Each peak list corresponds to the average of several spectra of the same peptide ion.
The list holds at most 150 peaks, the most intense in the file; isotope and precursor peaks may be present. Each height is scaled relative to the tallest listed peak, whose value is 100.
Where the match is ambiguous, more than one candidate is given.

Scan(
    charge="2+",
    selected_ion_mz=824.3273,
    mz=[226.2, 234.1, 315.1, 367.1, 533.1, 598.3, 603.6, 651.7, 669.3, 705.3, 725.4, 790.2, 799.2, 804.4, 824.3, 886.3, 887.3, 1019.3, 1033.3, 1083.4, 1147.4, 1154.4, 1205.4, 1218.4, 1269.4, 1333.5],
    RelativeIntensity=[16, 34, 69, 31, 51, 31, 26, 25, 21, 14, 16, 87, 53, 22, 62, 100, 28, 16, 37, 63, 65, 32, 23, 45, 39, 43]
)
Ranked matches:
1. SVQDANM[+15.9949]SSDTDM[+15.9949]SK (0.99)
Matched intensity: 45%
Bond coverage: 7 of 14
Order taken from the database: S1-Q3, S9-M13, S14-K15
Peak annotations: y2 at 234.1, y7 at 799.2, y8 at 886.3, y9 at 1033.3, y10 at 1147.4, y11 at 1218.4, y12 at 1333.5, b3 at 315.1, y8 13C at 887.3

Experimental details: Species of origin: Zea mays. MS2 fragmentation method: HCD. MS2 resolution: low (0.5 m/z tolerance).